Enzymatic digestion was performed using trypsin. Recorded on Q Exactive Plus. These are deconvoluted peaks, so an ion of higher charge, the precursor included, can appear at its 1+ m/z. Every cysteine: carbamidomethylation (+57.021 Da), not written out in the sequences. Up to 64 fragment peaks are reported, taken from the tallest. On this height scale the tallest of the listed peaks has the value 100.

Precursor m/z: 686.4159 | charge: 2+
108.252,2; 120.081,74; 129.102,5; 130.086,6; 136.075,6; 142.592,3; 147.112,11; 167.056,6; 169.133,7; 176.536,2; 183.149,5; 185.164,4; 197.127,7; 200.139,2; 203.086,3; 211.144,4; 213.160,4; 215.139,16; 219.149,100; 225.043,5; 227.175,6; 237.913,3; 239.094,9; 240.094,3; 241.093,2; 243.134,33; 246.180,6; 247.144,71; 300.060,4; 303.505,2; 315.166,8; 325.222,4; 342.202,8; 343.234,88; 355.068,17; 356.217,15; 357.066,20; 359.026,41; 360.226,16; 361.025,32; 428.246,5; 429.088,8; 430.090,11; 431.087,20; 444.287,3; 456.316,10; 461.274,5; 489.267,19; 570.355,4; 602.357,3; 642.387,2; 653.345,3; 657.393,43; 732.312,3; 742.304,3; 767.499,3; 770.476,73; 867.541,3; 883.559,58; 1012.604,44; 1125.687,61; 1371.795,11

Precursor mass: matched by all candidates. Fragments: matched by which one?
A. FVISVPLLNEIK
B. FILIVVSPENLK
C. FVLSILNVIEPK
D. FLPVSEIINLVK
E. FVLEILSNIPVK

Pick E, FVLEILSNIPVK. Number of matched b and y ions: 5 for A, 1 for B, 5 for C, 2 for D and 14 for E.

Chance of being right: 0.99
Interpreted peaks: immonium F = 120.081 | y1-H2O = 129.102 | y1-NH3 = 130.086 | y1 = 147.112 | PV-CO internal = 169.133 | IP-CO internal = 183.149 | VL-CO internal = 185.164 | PV internal = 197.127 | IP internal = 211.144 | VL internal = 213.160 | LE-CO internal = 215.139 | a2 = 219.149 | IL internal = 227.175 | LE internal = 243.134 | y2 = 246.180 | b2 = 247.144 | LSN internal = 315.166 | y3-H2O = 325.222 | VLE internal = 342.202 | y3 = 343.234 | LEI internal = 356.217 | b3 = 360.226 | ILSN internal = 428.246 | y4 = 456.316 | a4 = 461.274 | b4 = 489.267 | y5 = 570.355 | b5 = 602.357 | y6 = 657.393 | y7 = 770.476 | y8 = 883.559 | y9 = 1012.604 | y10 = 1125.687